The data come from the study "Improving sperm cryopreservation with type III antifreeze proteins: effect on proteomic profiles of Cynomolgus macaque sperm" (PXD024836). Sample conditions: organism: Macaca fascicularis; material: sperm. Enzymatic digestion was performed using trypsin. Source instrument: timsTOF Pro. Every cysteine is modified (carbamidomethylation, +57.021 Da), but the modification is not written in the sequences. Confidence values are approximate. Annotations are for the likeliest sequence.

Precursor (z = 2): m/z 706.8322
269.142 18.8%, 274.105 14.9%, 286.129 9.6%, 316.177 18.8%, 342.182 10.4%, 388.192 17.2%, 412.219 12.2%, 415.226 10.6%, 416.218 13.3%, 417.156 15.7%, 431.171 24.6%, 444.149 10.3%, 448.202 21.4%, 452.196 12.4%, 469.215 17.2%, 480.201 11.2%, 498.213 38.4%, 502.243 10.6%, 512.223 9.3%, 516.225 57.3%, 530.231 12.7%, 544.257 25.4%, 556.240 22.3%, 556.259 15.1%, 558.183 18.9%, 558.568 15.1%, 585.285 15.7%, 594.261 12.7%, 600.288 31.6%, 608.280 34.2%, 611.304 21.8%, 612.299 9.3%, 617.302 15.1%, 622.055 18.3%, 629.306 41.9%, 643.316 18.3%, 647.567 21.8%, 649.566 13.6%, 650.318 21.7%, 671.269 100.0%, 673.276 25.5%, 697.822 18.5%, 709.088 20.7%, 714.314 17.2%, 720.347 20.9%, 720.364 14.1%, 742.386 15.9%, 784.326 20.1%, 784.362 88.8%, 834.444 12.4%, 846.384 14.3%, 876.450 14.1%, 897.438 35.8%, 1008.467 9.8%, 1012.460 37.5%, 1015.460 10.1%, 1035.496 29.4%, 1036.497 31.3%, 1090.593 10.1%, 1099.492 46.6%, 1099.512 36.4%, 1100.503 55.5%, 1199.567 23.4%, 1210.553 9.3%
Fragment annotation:
671.269: y5
784.362: y6
516.225: b5
629.306: b6
498.213: b5-H2O
1012.460: y8
1099.512: y9
897.438: y7
1036.497: y9-CH4SO isotope
1035.496: y9-CH4SO
611.304: b6-H2O
697.822: p-H2O++
469.215: y3
742.386: b7
556.259: y4
452.196: y3-NH3
Peptide candidates:
1. DVVSDLIDSFM(+15.99)R: near certain
Elemental formula: C60H97N15O22S
Monoisotopic mass: 1411.6653 Da
Precursor mass error: -11.0 ppm
Explained intensity: 41%
Backbone bonds with an ion: 7 of 11
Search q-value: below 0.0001
Observed mass: 1411.650 Da
Order not fixed by the main ion series: D1-V3, F10-R12